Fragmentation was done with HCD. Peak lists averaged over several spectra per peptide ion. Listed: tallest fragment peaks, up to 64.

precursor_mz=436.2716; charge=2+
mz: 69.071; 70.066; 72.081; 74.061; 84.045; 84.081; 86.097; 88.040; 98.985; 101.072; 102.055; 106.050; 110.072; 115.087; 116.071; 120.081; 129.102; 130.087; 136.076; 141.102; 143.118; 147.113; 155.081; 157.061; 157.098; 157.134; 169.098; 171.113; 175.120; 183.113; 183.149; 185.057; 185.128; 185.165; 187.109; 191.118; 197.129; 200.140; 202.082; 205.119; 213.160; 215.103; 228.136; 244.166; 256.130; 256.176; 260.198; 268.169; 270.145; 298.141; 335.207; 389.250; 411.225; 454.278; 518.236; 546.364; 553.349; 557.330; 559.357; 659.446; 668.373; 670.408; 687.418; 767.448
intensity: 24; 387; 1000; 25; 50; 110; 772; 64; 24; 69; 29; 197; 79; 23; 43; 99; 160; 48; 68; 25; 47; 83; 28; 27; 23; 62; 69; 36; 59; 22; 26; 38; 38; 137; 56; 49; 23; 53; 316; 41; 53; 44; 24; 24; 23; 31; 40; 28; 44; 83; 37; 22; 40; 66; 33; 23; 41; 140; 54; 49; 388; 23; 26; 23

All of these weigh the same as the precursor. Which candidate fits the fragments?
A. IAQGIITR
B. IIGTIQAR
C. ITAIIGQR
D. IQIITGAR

A
Matched ions (b and y): 5 for A, 1 for B, 1 for C and 1 for D.

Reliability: fairly confident, 95%
Peaks accounted for: 74.061 = imm. T, 84.045 = imm. Q-NH3, 86.097 = imm. L/I, 101.072 = imm. Q, 157.134 = a2, 175.120 = y1, 185.128 = b2, 335.207 = y6-H2O^2+, 389.250 = y3, 559.357 = y5, 687.418 = y6